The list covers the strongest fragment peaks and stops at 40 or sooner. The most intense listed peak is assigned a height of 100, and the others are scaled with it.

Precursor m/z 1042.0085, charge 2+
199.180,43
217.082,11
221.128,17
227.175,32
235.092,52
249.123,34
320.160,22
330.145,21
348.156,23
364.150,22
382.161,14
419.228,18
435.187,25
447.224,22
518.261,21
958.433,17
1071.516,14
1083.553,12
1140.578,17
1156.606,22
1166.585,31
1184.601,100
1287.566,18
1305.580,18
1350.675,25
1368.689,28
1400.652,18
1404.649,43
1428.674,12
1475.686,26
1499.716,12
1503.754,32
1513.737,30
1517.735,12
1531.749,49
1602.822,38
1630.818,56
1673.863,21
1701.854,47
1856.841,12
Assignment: IIANDQGNRTTPSYVAFTD
P(correct): 0.50
Runners-up: ILANDQGNRTTPSYVAFTD [0.50]
The I/L forms fit the peaks equally well.
Identified fragments (first sequence):
- 199.18: a2
- 217.08: y2-H2O
- 221.13: int FT-CO
- 227.18: b2
- 235.09: y2
- 249.12: int FT
- 320.16: int AFT
- 330.15: int PSY-H2O
- 348.16: int PSY
- 364.15: y3-H2O
- 382.16: y3
- 419.23: int VAFT
- 435.19: y4-H2O
- 447.22: int PSYV
- 518.26: int PSYVA
- 1083.55: b10
- 1156.61: a11
- 1166.59: b11-H2O
- 1184.60: b11
- 1350.68: b13-H2O
- 1368.69: b13
- 1428.67: y13
- 1503.75: a14
- 1513.74: b14-H2O
- 1531.75: b14
- 1602.82: a15
- 1630.82: b15
- 1673.86: a16
- 1701.85: b16
- 1856.84: y17

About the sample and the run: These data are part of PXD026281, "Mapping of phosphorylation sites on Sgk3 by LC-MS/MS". Sample from Homo sapiens. Sample conditions: strain: HEK 293T cells (expression host); material: purified recombinant Sgk3 protein; extract: GluC digest. Proteolysis: Glu-C. Data were collected on Q Exactive. Peaks come from MaxQuant's processed lists, in which most multiply charged fragments are given as 1+.